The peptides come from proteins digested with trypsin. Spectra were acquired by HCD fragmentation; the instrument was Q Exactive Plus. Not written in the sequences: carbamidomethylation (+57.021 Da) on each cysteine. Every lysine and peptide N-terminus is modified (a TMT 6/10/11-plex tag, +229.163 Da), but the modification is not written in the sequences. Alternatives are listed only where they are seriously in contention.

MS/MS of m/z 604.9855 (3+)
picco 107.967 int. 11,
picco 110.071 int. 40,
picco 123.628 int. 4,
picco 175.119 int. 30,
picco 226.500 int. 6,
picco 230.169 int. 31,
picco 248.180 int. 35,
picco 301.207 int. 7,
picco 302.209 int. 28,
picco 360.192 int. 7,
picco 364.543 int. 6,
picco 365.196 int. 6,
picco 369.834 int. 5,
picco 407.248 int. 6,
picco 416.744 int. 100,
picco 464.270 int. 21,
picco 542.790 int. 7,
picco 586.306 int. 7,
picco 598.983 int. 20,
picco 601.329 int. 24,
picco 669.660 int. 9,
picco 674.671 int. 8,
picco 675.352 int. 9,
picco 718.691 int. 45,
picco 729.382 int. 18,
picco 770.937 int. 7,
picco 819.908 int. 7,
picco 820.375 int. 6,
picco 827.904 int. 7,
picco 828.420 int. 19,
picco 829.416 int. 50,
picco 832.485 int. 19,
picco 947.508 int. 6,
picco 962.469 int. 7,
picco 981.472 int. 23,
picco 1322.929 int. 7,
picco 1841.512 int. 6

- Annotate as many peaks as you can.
  175.119,y1 +R
302.209,y3++ +AK
832.485,y6 +GGD
416.744,y6++
947.508,y7 +D
542.790,y8++ +H
675.352,y10++ +HQ
301.207,b1 +A
464.270,b2 +Y
601.329,b3 +H
729.382,b4 +Q
365.196,b4++
981.472,b6 +HD
598.983,parent-H2O+++
110.071,imm. H
230.169,cleaved tag

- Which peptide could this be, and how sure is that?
  AYHQHDGGDAKR
Match confidence: 0.99
Close rivals: none found

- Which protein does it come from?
  Acetylornithine aminotransferase (argD, A0A3T1CEM2), residues 110 to 121.

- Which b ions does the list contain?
  b1, b2, b3, b4 and b6.

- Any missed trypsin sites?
  1, on the C-terminal side of K11.